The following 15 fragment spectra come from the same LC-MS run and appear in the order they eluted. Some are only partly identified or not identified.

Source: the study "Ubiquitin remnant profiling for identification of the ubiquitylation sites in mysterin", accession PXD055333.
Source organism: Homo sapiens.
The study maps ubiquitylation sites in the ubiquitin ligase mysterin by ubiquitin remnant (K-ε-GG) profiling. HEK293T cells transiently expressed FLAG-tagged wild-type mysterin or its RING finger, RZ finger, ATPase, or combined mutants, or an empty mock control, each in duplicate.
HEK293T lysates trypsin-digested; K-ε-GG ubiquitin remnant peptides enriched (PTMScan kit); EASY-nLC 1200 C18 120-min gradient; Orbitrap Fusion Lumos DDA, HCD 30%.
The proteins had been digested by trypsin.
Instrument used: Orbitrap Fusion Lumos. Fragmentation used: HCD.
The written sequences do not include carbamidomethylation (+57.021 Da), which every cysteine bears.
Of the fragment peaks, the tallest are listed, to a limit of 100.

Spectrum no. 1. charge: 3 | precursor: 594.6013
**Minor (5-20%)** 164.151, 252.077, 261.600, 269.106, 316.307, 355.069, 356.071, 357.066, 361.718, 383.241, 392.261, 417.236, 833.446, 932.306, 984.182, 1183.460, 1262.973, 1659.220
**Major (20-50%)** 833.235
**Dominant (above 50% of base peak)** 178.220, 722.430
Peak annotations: 383.241 y3 +HVK, 722.430 y5 +PK[GG], 361.718 y5^2+, 269.106 b2 +MH, 833.235 b6, 932.306 b7 +V, 417.236 y6-NH3^2+
Sequence: MHCCDEVQPK[GG]HVK
Probability correct: 90%
Modified residues: a diglycine remnant of ubiquitin on K10 | Organism: Homo sapiens | Stretches of unproven order: M1-H2, C3-E6, P9-K10, H11-K13

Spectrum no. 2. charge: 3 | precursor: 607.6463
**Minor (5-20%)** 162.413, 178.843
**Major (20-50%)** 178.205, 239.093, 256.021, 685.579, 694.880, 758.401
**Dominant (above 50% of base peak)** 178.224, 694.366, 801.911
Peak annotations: 694.366 y10^2+, 758.401 y11^2+ +Q, 801.911 y12^2+ +S, 694.880 b11^2+
Sequence: AFSQSVQK[GG]IREEER
Probability correct: 90%
Modified residues: a diglycine remnant of ubiquitin on K8 | Organism: Homo sapiens | Stretches of unproven order: A1-F2, S5-E11, E12-R14

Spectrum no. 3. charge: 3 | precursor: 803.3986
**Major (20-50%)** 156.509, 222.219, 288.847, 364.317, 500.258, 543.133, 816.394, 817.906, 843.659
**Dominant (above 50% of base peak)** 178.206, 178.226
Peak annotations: 500.258 y4, 816.394 y7 +TSQ, 817.906 y15-H2O^2+
Sequence: SK[GG]PVETPPEQNGTLTSQPNNR
Probability correct: 60%
Close rivals: another sequence or form [40%]

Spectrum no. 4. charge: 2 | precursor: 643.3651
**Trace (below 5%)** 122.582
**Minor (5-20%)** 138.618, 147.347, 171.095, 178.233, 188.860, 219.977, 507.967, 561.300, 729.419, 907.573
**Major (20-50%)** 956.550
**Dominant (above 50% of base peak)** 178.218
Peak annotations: 729.419 y7, 956.550 y10 +GAV
Sequence: SK[GG]GAVAIADAIR
Probability correct: 60%
Close rivals: another sequence or form [40%]

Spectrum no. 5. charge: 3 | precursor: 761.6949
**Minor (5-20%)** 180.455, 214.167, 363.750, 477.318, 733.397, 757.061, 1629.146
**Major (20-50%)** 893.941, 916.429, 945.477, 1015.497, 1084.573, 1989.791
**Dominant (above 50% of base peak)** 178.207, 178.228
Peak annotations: 733.397 y5, 945.477 y7 +PD, 916.429 b7, 1015.497 b8 +V
Sequence: FVFHQEQVYCPDCAKK[GG]L
Probability correct: 45%
Close rivals: FVFHQEQVYCPDCAK[GG]KL [45%]
Localization is not certain.

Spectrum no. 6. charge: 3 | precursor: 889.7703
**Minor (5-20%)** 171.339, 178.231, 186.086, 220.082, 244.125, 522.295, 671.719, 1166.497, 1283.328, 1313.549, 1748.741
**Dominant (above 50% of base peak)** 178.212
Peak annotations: 1166.497 y10, 1313.549 y11 +F, 186.086 b2 +GQ
Sequence: GQVAKK[GG]EDLISAFGTDDQTEICK
Probability correct: 30%
Close rivals: GQVAK[GG]KEDLISAFGTDDQTEICK [30%]; another sequence or form [40%]
Localization is not certain.

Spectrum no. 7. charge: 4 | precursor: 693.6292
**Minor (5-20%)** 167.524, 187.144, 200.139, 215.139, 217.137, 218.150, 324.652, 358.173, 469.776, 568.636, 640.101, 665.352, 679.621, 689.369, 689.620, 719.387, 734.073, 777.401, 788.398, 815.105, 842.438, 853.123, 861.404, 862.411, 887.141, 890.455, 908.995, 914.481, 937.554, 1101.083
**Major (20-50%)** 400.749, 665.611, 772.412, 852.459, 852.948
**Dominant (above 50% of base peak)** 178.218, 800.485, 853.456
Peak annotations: 218.150 y2 +AK, 800.485 y8, 400.749 y8^2+, 937.554 y9 +H, 719.387 y13^2+, 852.459 y15^2+ +HE, 568.636 y15^3+, 908.995 y16^2+ +L, 734.073 y20^3+, 772.412 y21^3+ +D, 853.123 y22^3+ +K[GG], 215.139 b2 +LT, 842.438 b7, 200.139 y2-H2O, 788.398 b13-H2O^2+, 187.144 a2, 689.369 p-NH3^4+, 358.173 internal K[GG]D, 689.620 p-NH3^4+ isotope
Sequence: LTK[GG]DGNVLLHEMQIQHPTASLIAK
Probability correct: 90%
Modified residues: a diglycine remnant of ubiquitin on K3 | Organism: Homo sapiens | Stretches of unproven order: L1-T2, G5-V7, H10-E11, M12-Q15, P17-I22, A23-K24

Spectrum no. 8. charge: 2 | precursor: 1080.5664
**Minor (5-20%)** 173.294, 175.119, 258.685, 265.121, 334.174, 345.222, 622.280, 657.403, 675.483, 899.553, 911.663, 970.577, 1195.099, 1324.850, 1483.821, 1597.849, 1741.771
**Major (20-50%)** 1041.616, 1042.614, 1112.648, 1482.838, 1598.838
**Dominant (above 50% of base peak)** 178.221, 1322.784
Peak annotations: 175.119 y1 +R, 345.222 y3 +GL, 657.403 y6 +AIQ, 899.553 y7 +K[GG], 970.577 y8 +A, 1041.616 y9 +A, 1112.648 y10 +A, 1322.784 y12 +PL, 1482.838 y13 +C, 1597.849 y14 +D, 334.174 b3 +AVY, 1042.614 y9 isotope
Sequence: AVYTQDCPLAAAK[GG]AIQGLR
Probability correct: 99%
Modified residues: a diglycine remnant of ubiquitin on K13 | Organism: Homo sapiens | Stretches of unproven order: A1-Y3, T4-Q5, P8-L9, A14-Q16, G17-L18

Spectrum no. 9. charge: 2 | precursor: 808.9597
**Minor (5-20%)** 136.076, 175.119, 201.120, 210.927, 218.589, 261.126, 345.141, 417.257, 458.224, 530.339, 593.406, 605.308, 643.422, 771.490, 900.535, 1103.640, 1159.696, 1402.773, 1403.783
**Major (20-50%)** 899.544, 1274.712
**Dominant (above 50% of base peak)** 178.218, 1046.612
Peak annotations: 175.119 y1 +R, 417.257 y2 +K[GG], 530.339 y3 +L, 643.422 y4 +L, 771.490 y5 +Q, 899.544 y6 +Q, 1046.612 y7 +F, 1159.696 y8 +I, 1274.712 y9 +D, 1402.773 y10 +Q, 458.224 b4, 345.141 internal TQD, 1403.783 y10 isotope
Sequence: ITQDIFQQLLK[GG]R
Probability correct: 99%
Modified residues: a diglycine remnant of ubiquitin on K11 | Organism: Homo sapiens | Stretches of unproven order: I1-T2

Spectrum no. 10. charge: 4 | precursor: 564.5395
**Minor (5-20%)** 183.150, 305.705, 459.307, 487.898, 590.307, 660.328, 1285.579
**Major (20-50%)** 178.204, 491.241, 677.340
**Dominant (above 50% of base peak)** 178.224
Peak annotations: 491.241 y4, 590.307 y5 +V, 677.340 y6 +S
Sequence: KCVDTYKYLFIFSVANMR
Probability correct: 60%
Close rivals: another sequence or form [40%]

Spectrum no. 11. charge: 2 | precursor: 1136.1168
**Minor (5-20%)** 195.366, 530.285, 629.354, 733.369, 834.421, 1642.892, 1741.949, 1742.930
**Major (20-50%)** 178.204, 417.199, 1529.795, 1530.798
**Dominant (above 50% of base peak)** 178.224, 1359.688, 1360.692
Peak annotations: 733.369 y6, 834.421 y7 +T, 1359.688 y10 +PWK[GG], 1529.795 y12 +GL, 1642.892 y13 +L, 1741.949 y14 +V, 417.199 b4, 530.285 b5 +I, 629.354 b6 +V, 1360.692 y10 isotope, 1530.798 y12 isotope
Sequence: TSDLIVLGLPWK[GG]TTEQDLK
Probability correct: 90%
Modified residues: a diglycine remnant of ubiquitin on K12 | Organism: Homo sapiens | Stretches of unproven order: T1-L4, G8-L9, P10-K12, T14-K19

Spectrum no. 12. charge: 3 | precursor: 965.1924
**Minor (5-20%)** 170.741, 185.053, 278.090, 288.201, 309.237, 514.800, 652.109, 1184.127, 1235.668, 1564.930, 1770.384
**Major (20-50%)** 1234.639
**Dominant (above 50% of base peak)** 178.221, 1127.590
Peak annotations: 288.201 y2 +IR, 1127.590 y18^2+, 1184.127 y19^2+ +I, 1234.639 y20^2+ +T
Sequence: LALQTIPEDLDLRDDSLLK[GG]NLDIR
Probability correct: 60%
Close rivals: another sequence or form [40%]

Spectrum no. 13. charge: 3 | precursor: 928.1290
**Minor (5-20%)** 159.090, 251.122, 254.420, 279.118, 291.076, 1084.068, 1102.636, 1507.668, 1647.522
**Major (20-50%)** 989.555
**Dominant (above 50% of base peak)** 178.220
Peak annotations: 989.555 y8, 1102.636 y9 +L, 279.118 b2 +FM, 251.122 a2, 159.090 W immonium
Sequence: FMVDTDIVGCNWLELPAGK[GG]YALR
Probability correct: 60%
Close rivals: another sequence or form [40%]

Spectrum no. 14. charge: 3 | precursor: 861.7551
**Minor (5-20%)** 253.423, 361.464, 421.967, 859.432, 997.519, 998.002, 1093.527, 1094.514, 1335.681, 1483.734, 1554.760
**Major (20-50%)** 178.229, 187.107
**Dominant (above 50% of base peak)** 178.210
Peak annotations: 859.432 y7, 1093.527 y9 +SF, 1335.681 y10 +K[GG], 997.519 y16^2+, 187.107 a2
Sequence: DVNSSSPVMLAFK[GG]SFQQELDAR
Probability correct: 60%
Close rivals: another sequence or form [40%]

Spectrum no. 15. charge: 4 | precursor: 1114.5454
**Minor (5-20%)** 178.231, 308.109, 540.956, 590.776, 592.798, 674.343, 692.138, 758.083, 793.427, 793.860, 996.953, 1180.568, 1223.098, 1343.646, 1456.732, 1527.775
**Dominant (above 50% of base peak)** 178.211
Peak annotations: 793.427 y7, 1180.568 y11, 1343.646 y12 +Y, 1456.732 y13 +I, 1527.775 y14 +A
Sequence: QAAK[GG]CLLLASFDHCDFPELLSPSNVAIYGGLCALATFDR
Probability correct: 60%
Close rivals: another sequence or form [40%]